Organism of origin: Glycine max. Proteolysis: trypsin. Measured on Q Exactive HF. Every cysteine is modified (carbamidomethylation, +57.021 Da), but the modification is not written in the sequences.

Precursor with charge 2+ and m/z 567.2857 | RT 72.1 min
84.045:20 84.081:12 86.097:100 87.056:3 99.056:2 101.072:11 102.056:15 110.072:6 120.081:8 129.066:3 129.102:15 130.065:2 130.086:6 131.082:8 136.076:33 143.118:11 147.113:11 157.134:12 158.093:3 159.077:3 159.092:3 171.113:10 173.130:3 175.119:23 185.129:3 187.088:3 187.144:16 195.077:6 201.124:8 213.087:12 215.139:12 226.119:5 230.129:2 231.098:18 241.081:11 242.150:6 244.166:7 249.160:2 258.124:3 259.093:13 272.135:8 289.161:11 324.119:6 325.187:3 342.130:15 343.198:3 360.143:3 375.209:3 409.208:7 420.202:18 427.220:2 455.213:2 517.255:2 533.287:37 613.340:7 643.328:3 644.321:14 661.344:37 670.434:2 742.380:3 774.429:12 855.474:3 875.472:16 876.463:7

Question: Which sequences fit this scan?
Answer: EETLQLMNR (confidence 99%)

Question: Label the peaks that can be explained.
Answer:
84.045	immonium E-H2O
86.097	immonium L/I
87.056	immonium N
101.072	immonium Q
102.056	a_1
158.093	y_1-NH3
175.119	y_1
187.144	TL-CO internal
215.139	TL internal
231.098	a_2
241.081	b_2-H2O
242.150	LQ internal
259.093	b_2
272.135	y_2-NH3
289.161	y_2
325.187	TLQ-H2O internal
342.130	b_3-H2O
343.198	TLQ internal
360.143	b_3
420.202	y_3
455.213	b_4-H2O
533.287	y_4
644.321	y_5-NH3
661.344	y_5
774.429	y_6
875.472	y_7

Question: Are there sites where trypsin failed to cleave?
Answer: The peptide contains none.

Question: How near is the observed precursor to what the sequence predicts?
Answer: Calculated m/z: 567.2846; error: +1.9 ppm.

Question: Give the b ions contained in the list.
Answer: b2 and b3.

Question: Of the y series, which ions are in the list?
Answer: y1, y2, y3, y4, y5, y6 and y7.